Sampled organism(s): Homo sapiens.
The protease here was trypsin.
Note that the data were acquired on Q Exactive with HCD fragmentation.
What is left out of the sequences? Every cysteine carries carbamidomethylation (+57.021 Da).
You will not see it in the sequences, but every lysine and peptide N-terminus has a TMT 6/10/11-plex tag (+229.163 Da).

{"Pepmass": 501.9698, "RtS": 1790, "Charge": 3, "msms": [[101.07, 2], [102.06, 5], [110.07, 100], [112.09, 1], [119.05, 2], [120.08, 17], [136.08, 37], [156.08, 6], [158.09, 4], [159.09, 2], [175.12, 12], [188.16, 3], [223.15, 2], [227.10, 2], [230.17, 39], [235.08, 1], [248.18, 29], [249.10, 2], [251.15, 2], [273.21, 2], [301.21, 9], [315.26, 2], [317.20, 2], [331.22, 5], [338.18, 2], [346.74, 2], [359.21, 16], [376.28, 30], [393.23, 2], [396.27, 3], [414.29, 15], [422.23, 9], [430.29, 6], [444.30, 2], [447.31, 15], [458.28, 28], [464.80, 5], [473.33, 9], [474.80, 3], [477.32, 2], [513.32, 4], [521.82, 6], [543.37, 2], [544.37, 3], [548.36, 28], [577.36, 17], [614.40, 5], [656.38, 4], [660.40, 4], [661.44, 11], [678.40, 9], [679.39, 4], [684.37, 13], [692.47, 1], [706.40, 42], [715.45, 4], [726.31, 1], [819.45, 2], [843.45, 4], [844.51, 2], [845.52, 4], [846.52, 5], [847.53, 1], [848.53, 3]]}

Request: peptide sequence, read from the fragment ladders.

The precursor has m/z 501.9698 and charge 3+, which gives a neutral mass of 1502.888 Da.

y ions, from the C-terminus, starting at water plus a proton (19.018):
y1 376.28: +357.26 = K(+229.16)
y2 447.31: +71.03 = A
y3 548.36: +101.05 = T
y4 661.44: +113.08 = L/I
Going from the last y ion to the whole peptide (MH+): 842.45 = a gap, left open

b-ion ladder, read starting at the N-terminus, from a single proton (1.007):
b1 301.21: +300.20 = A with the terminal +229.16
b2 414.29: +113.08 = L/I
b3 577.36: +163.07 = Y
b4 706.40: +129.04 = E
b5 843.45: +137.05 = H

Peptide: ALYEHLTAK | calculated mass: 1502.886 Da. These steps cannot tell L from I.

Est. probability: 99%
Matched peaks: y1 +K at 376.28, y2 +A at 447.31, y3 +T at 548.36, y4 +L at 661.44, b1 +A at 301.21, b2 +L at 414.29, b3 +Y at 577.36, b4 +E at 706.40, b5 +H at 843.45, b5^2+ at 422.23, y2-NH3 at 430.29, a1 at 273.21, a4 at 678.40, HL-CO internal at 223.15, HL internal at 251.15, immonium E at 102.06, immonium H at 110.07, immonium Y at 136.08, intact tag at 230.17